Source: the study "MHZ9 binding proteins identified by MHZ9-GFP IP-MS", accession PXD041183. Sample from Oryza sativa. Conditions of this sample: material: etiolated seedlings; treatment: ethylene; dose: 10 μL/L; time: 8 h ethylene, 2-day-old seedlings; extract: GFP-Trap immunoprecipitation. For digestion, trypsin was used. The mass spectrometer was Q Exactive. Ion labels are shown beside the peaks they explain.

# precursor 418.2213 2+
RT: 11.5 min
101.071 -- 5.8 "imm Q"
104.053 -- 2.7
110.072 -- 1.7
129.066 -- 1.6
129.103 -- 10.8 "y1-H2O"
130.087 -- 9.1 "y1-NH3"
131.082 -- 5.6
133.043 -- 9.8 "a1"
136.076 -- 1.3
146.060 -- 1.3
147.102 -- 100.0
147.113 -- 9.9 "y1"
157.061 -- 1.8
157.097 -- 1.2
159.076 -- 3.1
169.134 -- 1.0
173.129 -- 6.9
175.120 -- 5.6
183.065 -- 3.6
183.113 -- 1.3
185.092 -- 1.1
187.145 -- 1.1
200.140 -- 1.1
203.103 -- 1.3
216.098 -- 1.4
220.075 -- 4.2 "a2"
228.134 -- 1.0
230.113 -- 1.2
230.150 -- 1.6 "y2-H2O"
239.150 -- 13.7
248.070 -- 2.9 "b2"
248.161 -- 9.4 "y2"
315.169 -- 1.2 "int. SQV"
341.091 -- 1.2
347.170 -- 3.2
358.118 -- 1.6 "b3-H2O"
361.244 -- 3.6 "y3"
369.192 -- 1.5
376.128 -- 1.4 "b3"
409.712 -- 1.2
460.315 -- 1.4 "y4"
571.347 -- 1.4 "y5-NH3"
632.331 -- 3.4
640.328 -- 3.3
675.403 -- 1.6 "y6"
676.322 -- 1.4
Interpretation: C(+57.02)SQVITK - 0.99
Modified residues: carbamidomethylation on C1 | Calculated mass: 834.4269 Da | Intensity explained: 30% | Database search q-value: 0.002 | Observed mass: 834.428 Da | Order not shown by the fragments: none